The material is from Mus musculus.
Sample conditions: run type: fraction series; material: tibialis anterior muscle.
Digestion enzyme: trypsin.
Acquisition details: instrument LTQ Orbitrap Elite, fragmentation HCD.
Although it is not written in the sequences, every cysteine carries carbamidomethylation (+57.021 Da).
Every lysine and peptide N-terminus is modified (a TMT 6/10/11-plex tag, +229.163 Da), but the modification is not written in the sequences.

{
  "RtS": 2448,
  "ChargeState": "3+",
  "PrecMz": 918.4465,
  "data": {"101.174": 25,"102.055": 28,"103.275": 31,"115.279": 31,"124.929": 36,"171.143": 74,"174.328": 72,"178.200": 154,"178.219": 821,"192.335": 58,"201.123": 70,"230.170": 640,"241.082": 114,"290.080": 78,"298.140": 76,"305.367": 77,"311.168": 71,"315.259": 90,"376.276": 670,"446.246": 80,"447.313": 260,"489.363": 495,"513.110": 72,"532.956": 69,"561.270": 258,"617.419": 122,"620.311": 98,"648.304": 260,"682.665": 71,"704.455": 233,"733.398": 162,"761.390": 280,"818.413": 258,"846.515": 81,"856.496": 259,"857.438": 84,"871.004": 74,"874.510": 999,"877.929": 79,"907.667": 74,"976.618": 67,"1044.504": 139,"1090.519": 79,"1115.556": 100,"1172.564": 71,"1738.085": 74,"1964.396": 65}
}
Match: SEDSIGPEAGCEEEGSSVSGLAK (prob. 99%)
PTMs: only the fixed ones
Elemental formula: C107[13C]8H187N27[15N]2O46S
Theoretical neutral mass: 2752.3115 Da
Error: +2.2 ppm
Backbone bonds with an ion: 11 of 22
Protein match: Clustered mitochondria protein homolog (Cluh, Q5SW19)
Position in protein: 655-677
Neutral mass: 2752.318 Da
Order not fixed by the main ion series: S1-E2, P7-E8, A9-G10, C11-V18, G20-L21
Marked peaks: 102.055 [imm E] | 230.170 [intact tag] | 298.140 [internal PEA] | 376.276 [y1] | 446.246 [b2] | 447.313 [y2] | 561.270 [b3] | 617.419 [y4] | 620.311 [a4] | 648.304 [b4] | 704.455 [y5] | 733.398 [a5] | 761.390 [b5] | 818.413 [b6] | 1044.504 [b8] | 1172.564 [b10]